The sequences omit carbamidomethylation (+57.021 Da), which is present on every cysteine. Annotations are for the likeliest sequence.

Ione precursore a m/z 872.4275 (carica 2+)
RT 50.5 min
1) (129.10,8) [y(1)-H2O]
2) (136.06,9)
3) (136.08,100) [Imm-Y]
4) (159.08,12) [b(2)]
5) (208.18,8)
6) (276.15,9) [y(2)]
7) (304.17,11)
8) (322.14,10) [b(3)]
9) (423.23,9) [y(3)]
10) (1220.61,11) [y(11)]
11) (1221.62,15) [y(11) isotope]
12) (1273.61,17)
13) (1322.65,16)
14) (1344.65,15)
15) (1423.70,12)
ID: TGYTTDAEALQGLFEK
Probability correct: 90%
Molecular formula: C77H118N18O28; Precursor error: +2.4 ppm; Intensity explained: 66%; Cleavages seen: 5 of 15; Residues whose order the peaks leave open: T1-G2, D6-L13, E15-K16

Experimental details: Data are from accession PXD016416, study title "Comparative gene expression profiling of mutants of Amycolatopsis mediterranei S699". Sample species: Amycolatopsis mediterranei S699. The protease here was trypsin. Instrument: Q Exactive.